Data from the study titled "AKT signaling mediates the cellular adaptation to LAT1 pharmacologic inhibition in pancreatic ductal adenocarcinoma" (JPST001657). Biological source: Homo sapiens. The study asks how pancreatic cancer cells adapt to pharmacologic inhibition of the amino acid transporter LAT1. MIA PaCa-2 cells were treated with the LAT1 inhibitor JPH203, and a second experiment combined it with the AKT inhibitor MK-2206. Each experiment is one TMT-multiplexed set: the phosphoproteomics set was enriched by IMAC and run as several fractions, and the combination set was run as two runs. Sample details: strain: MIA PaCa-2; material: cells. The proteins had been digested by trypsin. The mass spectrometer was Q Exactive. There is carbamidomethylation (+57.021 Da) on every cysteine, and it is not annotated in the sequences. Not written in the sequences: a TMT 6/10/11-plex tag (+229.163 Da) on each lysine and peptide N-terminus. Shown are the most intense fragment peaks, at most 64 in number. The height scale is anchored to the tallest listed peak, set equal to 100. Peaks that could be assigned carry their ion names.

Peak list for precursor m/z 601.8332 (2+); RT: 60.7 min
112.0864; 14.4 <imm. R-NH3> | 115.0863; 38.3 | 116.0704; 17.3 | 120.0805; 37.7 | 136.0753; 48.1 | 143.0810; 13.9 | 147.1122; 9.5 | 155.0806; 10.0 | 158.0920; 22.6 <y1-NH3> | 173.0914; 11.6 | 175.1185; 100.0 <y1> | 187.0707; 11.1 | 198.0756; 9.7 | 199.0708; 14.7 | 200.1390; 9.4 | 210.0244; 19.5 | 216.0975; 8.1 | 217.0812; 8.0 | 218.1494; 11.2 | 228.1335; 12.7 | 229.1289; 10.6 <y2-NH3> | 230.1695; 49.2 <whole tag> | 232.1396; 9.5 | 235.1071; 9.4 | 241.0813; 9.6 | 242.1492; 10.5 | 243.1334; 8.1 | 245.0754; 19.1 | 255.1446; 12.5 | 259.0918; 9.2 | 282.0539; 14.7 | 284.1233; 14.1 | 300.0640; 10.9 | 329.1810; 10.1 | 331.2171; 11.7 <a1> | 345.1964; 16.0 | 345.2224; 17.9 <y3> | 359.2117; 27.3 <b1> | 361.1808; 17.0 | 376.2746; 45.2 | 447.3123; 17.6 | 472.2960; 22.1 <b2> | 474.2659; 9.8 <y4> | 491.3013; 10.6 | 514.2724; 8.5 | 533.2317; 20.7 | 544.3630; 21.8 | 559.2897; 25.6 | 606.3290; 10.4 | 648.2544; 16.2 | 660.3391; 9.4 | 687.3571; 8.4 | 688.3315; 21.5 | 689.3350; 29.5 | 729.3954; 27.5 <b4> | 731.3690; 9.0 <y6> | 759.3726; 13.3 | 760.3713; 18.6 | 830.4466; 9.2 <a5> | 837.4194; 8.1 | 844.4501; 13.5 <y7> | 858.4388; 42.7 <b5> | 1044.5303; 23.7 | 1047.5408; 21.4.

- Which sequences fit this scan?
  ELQEEVAR - probable, 95%

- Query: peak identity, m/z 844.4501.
  Peak m/z 844.4501 -> y7: the last 7 residues (LQEEVAR), charge 1+.

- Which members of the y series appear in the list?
  y1, y3, y4, y6 and y7.

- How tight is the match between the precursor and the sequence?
  The theoretical value, m/z 601.8326, yields a relative error of +1.1 ppm.

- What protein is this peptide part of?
  Ubiquitin carboxyl-terminal hydrolase 54 (USP54, Q70EL1), residues 743 to 750; it is shared, with other genes numbering 1.